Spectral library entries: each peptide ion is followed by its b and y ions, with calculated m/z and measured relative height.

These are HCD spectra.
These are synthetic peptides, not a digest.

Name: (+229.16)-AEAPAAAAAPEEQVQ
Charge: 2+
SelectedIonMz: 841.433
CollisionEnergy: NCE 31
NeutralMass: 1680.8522
Mz: [147.08,246.14,301.21,374.20,430.25,501.29,503.25,598.34,669.38,729.34,740.41,800.38,811.45,882.49,953.53,1179.62,1308.66,1436.72]
int: [220,220,40,30,140,340,10,20,130,210,250,30,320,539,999,30,40,20]
annotation: ["y1","y2","b1","y3","b2","b3","y4","b4","b5","y6","b6","y7","b7","b8","b9","b11","b12","b13"]

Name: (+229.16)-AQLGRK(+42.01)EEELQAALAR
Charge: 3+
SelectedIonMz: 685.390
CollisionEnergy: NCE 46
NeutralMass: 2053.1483
Mz: [175.12,246.16,301.21,359.24,429.27,430.28,501.31,527.81,542.35,592.34,599.37,629.37,656.86,713.40,742.46,755.47,777.43,871.50,1000.54,1129.58]
int: [999,160,420,100,490,220,270,110,150,300,210,130,809,330,200,420,559,180,120,130]
annotation: ["y1","y2","b1","y3","b2","y4","y5","b7++","b3","b8++","b4","y6","b9++","b10++","y7","b5","b11++","y8","y9","y10"]

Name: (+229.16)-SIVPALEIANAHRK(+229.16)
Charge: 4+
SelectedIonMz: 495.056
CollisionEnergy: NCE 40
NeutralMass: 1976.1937
Mz: [317.20,335.22,370.74,376.28,427.76,430.29,463.28,519.82,529.35,532.38,584.34,626.41,640.89,669.44,676.40,697.44,724.93,810.53,925.55,939.57]
int: [220,30,40,100,90,629,370,519,999,20,569,50,350,70,240,370,110,30,30,30]
annotation: ["b1","y3++","y4++","y1","y5++","b2","y6++","y7++","b3","y2","y8++","b4","y9++","y3","y10++","b5","y11++","b6","y6","b7"]